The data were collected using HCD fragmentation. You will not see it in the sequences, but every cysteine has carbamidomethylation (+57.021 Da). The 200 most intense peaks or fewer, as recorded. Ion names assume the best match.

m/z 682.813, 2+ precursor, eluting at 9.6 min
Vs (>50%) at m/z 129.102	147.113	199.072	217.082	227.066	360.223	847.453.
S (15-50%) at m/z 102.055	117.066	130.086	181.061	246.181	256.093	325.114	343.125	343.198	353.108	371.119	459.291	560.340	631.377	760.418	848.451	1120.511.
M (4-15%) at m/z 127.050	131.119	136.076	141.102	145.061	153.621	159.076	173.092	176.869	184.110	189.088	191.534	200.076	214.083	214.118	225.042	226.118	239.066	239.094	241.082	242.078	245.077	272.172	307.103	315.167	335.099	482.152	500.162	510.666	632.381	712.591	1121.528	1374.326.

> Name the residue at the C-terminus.
K, lysine.

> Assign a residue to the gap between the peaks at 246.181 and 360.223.
That is a gap of 114.042, so it matches asparagine (N) (residue mass 114.043).

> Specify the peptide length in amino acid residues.
13 residues long.

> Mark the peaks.
147.113 is y1 +K, 246.181 is y2 +V, 360.223 is y3 +N, 459.291 is y4 +V, 560.340 is y5 +T, 631.377 is y6 +A, 760.418 is y7 +E, 847.453 is y8 +S, 245.077 is b2 +ED, 129.102 is y1-H2O, 130.086 is y1-NH3, 343.198 is y3-NH3, 227.066 is b2-H2O, 371.119 is b4-H2O, 500.162 is b5-H2O, 102.055 is a1, 217.082 is a2, 117.066 is int(GS-CO), 127.050 is int(GS-H2O), 145.061 is int(GS), 173.092 is int(AT), 214.118 is int(VN), 315.167 is int(TVN), 632.381 is y6 13C, 848.451 is y8 13C

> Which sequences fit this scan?
EDGSESEATVNVK - 99%